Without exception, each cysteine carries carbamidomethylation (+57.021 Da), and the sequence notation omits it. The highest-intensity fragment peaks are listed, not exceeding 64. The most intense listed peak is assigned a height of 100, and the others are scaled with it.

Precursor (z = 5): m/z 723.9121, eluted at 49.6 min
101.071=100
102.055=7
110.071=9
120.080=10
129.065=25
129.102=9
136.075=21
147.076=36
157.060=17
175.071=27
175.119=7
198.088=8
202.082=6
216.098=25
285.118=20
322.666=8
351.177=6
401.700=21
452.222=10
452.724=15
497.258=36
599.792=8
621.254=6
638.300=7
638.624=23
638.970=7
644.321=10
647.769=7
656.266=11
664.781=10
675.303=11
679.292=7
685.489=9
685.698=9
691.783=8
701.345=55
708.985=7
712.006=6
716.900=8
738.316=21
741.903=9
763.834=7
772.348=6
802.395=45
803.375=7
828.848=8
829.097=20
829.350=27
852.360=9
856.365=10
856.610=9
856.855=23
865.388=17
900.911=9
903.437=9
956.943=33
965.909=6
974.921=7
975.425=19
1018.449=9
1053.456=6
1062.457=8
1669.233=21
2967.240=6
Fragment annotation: [(101.071, "Q immonium"), (110.071, "H immonium"), (120.080, "F immonium"), (136.075, "Y immonium"), (147.076, "a2"), (157.060, "b2-H2O"), (175.071, "b2"), (175.119, "y1"), (198.088, "SQ-H2O internal"), (202.082, "SN internal"), (216.098, "SQ internal"), (285.118, "b3-H2O"), (322.666, "y5++"), (351.177, "y6++"), (401.700, "y7++"), (452.222, "y8++"), (452.724, "y8++ isotope"), (497.258, "y4"), (644.321, "y5"), (675.303, "y13++"), (679.292, "y20+++"), (701.345, "y6"), (763.834, "y15-NH3++"), (772.348, "y15++"), (802.395, "y7"), (852.360, "b8"), (856.365, "y17-NH3++"), (903.437, "y8"), (974.921, "y19++"), (975.425, "y19++ isotope"), (1018.449, "y20++"), (1053.456, "y21-NH3++")]
Likeliest peptide: SSQSNYGQHGSGSSQSSGYGQHGSSSGQTTGFGQHR at M+1, 0.55 or SSQSNYGQHGSGSSQSSGYGQ(+0.98)HGSSSGQTTGFGQHR, 0.30
From protein: Filaggrin-2 (FLG2, Q5D862) | Residues: 994-1029 | Taxon: Homo sapiens | Measured neutral mass: 3614.524 Da (M+1 peak)

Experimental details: Sample source (organism): Homo sapiens. The sample: strain: primary erythroid progenitor (CFU-E) cells; material: whole cell lysate; clinical group: healthy donor; treatment: unstimulated, growth factor deprived; method: label-free LC-MS/MS, Q Exactive. Protease used: trypsin. Fragmentation technique: HCD.